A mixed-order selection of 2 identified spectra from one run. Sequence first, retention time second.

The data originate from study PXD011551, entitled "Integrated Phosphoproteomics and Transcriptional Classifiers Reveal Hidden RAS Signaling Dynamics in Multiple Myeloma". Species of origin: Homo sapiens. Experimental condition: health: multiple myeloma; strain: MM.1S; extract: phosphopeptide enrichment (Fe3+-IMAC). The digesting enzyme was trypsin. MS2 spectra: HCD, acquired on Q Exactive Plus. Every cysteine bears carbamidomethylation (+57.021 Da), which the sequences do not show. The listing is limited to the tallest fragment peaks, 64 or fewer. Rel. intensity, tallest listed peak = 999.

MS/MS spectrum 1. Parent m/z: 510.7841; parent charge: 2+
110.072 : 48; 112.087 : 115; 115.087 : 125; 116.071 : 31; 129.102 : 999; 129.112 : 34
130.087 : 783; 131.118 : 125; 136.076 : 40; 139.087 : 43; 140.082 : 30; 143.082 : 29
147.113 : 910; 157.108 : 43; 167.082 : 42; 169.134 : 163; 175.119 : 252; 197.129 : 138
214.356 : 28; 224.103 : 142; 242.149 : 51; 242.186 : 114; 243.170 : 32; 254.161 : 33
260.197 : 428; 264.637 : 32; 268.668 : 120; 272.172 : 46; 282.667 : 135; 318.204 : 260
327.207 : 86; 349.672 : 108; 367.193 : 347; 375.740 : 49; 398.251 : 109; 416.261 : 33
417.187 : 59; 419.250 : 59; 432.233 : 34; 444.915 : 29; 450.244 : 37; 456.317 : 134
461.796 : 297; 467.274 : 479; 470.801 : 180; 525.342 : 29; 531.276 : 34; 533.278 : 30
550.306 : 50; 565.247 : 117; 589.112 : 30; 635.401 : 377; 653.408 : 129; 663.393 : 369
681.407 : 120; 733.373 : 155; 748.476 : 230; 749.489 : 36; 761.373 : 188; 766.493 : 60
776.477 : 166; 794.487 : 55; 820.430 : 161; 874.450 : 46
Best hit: LQRS[+79.9663]PVLK (confidence 0.99)
Matched peaks: imm(R-NH3) at 112.087; y_1-H2O at 129.102; imm(R) at 129.112; y_1-NH3 at 130.087; y_1 at 147.113; internal PV-CO at 169.134; internal PV at 197.129; b_2 at 242.149; y_2-H2O at 242.186; y_2-NH3 at 243.170; y_2 at 260.197; b_5-H3PO4 2+ at 282.667; b_3 at 398.251; y_4 at 456.317; precursor-H3PO4 2+ at 461.796; b_4-H3PO4 at 467.274; y_5-H3PO4 at 525.342; b_4 at 565.247; b_6-H3PO4 at 663.393; a_6 at 733.373; b_6 at 761.373; b_7-H3PO4 at 776.477; b_7 at 874.450
RT (min): 53.9

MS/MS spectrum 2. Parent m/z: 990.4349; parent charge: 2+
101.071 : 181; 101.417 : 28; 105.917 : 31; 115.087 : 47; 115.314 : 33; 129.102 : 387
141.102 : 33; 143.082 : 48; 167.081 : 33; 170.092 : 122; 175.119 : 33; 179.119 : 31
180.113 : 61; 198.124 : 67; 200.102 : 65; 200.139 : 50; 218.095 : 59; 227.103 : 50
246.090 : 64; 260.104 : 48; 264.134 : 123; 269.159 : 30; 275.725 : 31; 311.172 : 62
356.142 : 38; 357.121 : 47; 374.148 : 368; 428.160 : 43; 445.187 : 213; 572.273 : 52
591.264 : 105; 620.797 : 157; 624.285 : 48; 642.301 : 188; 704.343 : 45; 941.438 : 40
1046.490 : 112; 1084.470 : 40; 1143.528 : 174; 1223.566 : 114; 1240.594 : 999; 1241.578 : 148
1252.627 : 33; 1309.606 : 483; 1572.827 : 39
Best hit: NMQAKS[+79.9663]PPPMNLGMNNR (confidence 0.99)
Matched peaks: imm(Q) at 101.071; y_1 at 175.119; internal QA at 200.102; internal AK at 200.139; a_2 at 218.095; b_2 at 246.090; internal MQ at 260.104; b_3-H2O at 356.142; b_3-NH3 at 357.121; b_3 at 374.148; b_4-NH3 at 428.160; b_4 at 445.187; y_10 2+ at 572.273; y_5 at 591.264; y_11 2+ at 620.797; b_6-H3PO4 at 642.301; y_6 at 704.343; precursor-H3PO4 2+ at 941.438; y_9 at 1046.490; y_10 at 1143.528; y_11-NH3 at 1223.566; y_11 at 1240.594; y_12-H3PO4 at 1309.606
RT (min): 135.7